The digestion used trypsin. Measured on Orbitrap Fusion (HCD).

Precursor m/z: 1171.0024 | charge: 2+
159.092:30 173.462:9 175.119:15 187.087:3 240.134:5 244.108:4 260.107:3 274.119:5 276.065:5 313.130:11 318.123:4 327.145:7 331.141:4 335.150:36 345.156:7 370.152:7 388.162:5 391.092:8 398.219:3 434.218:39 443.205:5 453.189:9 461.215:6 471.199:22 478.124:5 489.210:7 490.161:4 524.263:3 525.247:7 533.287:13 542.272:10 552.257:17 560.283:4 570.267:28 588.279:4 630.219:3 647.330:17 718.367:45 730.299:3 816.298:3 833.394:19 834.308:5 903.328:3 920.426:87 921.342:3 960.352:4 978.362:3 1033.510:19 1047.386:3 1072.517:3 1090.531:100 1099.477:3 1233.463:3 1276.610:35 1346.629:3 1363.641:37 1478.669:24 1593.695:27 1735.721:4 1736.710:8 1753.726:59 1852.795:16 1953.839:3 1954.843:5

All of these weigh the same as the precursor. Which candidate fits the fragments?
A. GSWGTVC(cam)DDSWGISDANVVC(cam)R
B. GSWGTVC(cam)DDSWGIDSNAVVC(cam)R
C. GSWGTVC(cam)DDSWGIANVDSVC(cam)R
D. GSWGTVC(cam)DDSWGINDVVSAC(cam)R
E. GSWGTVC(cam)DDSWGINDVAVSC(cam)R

Option A: GSWGTVC(cam)DDSWGISDANVVC(cam)R.

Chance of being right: 99%
Ion assignments: 159.09 [immonium W], 175.12 [y1], 244.11 [internal WG], 260.11 [internal VC(cam)], 274.12 [internal SW], 276.07 [internal C(cam)D], 313.13 [b3-H2O], 318.12 [y2-NH3], 327.15 [internal WGT-H2O], 331.14 [b3], 335.15 [y2], 345.16 [internal WGT], 370.15 [b4-H2O], 388.16 [b4], 391.09 [internal C(cam)DD], 434.22 [y3], 461.22 [a5], 471.20 [b5-H2O], 478.12 [internal C(cam)DDS], 489.21 [b5], 490.16 [internal VC(cam)DD], 533.29 [y4], 560.28 [a6], 570.27 [b6-H2O], 588.28 [b6], 647.33 [y5], 718.37 [y6], 730.30 [b7-H2O], 833.39 [y7], 920.43 [y8], 960.35 [b9-H2O], 978.36 [b9], 1033.51 [y9], 1047.39 [b10-H2O], 1072.52 [y10-H2O], 1090.53 [y10], 1233.46 [b11-H2O], 1276.61 [y11], 1363.64 [y12], 1478.67 [y13], 1593.70 [y14], 1735.72 [y15-H2O], 1736.71 [y15-NH3], 1753.73 [y15], 1852.80 [y16], 1953.84 [y17], 1954.84 [y17 isotope]